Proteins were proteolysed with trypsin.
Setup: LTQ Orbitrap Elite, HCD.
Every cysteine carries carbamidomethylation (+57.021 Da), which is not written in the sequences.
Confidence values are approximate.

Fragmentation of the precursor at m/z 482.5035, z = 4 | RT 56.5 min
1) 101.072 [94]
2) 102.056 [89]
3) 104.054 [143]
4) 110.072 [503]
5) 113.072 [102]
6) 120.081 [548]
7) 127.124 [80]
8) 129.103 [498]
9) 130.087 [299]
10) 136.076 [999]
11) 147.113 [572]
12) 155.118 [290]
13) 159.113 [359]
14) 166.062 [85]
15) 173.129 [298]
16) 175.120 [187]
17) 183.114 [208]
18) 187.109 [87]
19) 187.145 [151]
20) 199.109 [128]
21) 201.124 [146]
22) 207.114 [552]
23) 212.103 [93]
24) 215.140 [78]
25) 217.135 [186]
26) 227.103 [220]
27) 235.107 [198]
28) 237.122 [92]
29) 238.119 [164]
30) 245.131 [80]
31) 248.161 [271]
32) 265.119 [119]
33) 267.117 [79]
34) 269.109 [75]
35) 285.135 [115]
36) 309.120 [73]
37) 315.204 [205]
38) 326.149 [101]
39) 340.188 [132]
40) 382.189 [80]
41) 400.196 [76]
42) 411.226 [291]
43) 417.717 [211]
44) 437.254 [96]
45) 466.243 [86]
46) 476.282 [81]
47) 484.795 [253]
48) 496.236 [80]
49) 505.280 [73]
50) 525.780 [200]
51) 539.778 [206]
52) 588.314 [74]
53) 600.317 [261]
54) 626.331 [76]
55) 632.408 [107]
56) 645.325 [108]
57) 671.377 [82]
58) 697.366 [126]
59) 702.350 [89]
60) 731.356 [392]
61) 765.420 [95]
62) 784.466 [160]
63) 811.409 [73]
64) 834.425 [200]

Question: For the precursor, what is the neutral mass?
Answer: That works out to 1925.985 Da: (m/z − 1.00728) × 4.

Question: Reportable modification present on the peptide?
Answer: No, none to report.

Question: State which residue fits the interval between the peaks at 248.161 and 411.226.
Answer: With a residue mass of 163.063, tyrosine (Y) matches the gap of 163.065.

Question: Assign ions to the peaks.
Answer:
102.056	a1
110.072	immonium H
120.081	immonium F
129.103	y1-H2O
130.087	y1-NH3
136.076	immonium Y
147.113	y1
248.161	y2
326.149	int. PNN
382.189	b3-H2O
400.196	b3
411.226	y3
417.717	b7²⁺
466.243	b8²⁺
539.778	b9²⁺
645.325	b11²⁺
697.366	b6
702.350	b12²⁺
834.425	b7

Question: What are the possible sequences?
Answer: {"ERNPTVHPFPNNIYTK": "confident, 99%"}

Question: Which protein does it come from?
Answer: Mitochondrial 37S ribosomal protein MRPS35 (CAALFM_C205300CA, A0A1D8PHE0), residues 94 to 109.

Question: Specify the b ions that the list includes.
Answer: b3, b6, b7, b8, b9, b11 and b12.